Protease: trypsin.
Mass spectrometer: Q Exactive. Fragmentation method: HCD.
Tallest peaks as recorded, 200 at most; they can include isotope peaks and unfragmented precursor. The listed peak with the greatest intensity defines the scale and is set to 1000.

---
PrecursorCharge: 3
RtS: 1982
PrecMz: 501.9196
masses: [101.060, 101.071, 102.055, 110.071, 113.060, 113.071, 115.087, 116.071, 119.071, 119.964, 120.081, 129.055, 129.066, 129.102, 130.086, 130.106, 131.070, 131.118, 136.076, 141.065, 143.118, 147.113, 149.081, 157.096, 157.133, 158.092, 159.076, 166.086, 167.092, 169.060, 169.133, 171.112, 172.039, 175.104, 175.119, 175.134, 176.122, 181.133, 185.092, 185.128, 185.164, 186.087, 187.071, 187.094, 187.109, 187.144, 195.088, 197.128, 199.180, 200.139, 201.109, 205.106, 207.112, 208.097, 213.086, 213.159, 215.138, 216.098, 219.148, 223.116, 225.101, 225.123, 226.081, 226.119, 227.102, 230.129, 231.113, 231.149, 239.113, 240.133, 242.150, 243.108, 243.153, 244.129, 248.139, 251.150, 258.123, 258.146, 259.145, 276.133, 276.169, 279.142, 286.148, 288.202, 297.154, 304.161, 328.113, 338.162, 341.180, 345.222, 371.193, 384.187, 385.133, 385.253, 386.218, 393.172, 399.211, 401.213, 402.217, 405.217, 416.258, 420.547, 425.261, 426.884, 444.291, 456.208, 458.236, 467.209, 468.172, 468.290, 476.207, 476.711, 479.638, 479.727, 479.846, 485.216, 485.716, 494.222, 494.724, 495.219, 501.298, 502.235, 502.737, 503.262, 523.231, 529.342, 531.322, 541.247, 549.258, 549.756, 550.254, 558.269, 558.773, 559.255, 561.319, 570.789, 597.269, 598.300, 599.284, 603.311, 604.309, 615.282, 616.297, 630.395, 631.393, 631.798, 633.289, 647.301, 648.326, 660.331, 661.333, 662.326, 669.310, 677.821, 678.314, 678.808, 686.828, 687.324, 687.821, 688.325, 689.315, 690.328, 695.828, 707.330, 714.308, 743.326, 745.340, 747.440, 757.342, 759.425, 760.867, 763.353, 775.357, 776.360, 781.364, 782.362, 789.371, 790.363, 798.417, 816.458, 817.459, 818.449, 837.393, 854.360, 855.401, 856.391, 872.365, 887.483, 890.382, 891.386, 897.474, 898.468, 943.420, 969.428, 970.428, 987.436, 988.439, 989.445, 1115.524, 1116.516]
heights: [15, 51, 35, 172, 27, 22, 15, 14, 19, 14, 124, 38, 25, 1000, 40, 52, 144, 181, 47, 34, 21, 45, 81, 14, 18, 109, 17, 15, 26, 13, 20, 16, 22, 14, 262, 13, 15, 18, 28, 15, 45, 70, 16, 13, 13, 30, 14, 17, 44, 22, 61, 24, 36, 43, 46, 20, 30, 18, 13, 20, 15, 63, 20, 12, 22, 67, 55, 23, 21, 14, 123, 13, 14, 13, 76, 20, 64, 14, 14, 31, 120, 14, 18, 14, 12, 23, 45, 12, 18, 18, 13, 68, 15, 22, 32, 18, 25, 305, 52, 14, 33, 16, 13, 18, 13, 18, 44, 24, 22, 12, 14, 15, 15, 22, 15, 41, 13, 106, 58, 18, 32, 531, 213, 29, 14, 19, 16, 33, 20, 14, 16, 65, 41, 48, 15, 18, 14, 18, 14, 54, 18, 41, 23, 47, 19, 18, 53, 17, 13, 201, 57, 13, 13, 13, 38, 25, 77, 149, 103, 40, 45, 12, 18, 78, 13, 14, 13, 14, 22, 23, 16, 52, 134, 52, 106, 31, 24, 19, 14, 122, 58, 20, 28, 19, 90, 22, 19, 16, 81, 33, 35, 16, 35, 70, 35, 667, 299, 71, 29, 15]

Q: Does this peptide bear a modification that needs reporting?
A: Modifications to report: none.

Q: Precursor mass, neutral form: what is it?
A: Using (m/z − 1.00728) × 3, the mass is 1502.737 Da.

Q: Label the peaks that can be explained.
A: y1 +R at 175.119; y2 +E at 304.161; y3 +P at 401.213; y3++ at 201.109; y5 +TT at 603.311; y6 +G at 660.331; y7 +D at 775.357; y8 +D at 890.382; y9 +P at 987.436; y9++ at 494.222; y10 +K at 1115.524; y10++ at 558.269; y11++ +F at 631.798; y12++ +Q at 695.828; b2 +IQ at 242.150; y1-NH3 at 158.092; y2-H2O at 286.148; y3-NH3 at 384.187; y7-H2O at 757.342; y8-H2O at 872.365; y9-H2O at 969.428; y9-H2O++ at 485.216; y10-H2O++ at 549.258; y12-H2O++ at 686.828; y12-NH3++ at 687.324; b2-NH3 at 225.123; int(PDD) at 328.113; int(KPD) at 341.180; int(PDDG) at 385.133; int(KPDD) at 456.208; Imm-Q at 101.071; Imm-E at 102.055; Imm-F at 120.081; y1 iso1 at 176.122; b2 iso1 at 243.153; y3 iso1 at 402.217; y9-H2O++ iso1 at 485.716; y9++ iso1 at 494.724; y10-H2O++ iso1 at 549.756; y10-H2O++ iso2 at 550.254; y10++ iso1 at 558.773; y5 iso1 at 604.309; y6 iso1 at 661.333; y12-NH3++ iso1 at 687.821; y12-NH3++ iso2 at 688.325; y7 iso1 at 776.360; y8 iso1 at 891.386; y9-H2O iso1 at 970.428; y9 iso1 at 988.439; y9 iso2 at 989.445

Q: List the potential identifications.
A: IQFKPDDGTTPER
Confidence: 99%
Competing matches: none found

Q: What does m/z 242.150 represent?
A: The m/z 242.150 peak is b2, meaning the first 2 residues (IQ), charge 1+.

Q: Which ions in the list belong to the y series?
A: y1, y2, y3, y5, y6, y7, y8, y9, y10, y11 and y12.

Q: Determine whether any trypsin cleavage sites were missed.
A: Zero.